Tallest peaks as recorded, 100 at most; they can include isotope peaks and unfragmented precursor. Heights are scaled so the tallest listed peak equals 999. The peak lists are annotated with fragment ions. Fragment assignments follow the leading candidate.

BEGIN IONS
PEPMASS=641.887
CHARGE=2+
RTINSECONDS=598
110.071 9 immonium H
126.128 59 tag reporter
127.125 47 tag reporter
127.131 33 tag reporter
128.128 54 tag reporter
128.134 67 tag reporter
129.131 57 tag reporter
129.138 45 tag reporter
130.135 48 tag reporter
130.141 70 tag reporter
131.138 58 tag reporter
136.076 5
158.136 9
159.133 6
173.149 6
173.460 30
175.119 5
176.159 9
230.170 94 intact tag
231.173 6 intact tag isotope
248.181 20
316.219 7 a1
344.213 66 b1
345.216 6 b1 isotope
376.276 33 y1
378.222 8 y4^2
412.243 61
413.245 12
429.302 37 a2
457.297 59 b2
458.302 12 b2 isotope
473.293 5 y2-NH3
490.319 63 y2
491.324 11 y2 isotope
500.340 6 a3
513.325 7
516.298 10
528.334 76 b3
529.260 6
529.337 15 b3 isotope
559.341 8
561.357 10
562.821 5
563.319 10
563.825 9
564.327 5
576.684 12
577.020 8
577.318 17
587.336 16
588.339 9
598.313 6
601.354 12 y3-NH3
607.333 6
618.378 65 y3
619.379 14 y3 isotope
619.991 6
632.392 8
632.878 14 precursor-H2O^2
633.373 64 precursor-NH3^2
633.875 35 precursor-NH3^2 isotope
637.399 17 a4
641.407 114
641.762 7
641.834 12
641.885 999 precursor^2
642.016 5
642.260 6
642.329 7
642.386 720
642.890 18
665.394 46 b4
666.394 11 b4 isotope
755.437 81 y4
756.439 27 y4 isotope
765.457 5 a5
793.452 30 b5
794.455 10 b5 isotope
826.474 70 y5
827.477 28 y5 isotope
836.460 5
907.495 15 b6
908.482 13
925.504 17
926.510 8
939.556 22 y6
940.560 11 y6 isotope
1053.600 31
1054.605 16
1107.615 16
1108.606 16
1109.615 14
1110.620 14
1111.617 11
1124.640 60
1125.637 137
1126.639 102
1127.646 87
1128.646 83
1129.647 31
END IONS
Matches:
- [+229.1629]-NIAHQNK[+229.1629], 0.99
Modifications: a TMT 6/10/11-plex tag on the N-terminus and a TMT 6/10/11-plex tag on K7
Molecular formula: C50[13C]8H97N15[15N]2O15
Calculated mass: 1281.7559 Da
Matched intensity: 58%
Bond coverage: 6 of 6
Taxon: Homo sapiens
Measured neutral mass: 1281.759 Da

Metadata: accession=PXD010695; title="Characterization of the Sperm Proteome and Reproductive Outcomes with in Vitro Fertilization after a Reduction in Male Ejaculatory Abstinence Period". The sample comes from Homo sapiens. Sample details: material: sperm from semen; clinical group: normal. Protein digestion was performed with trypsin. The peptide ions were fragmented by HCD; the mass spectrometer was Orbitrap Fusion.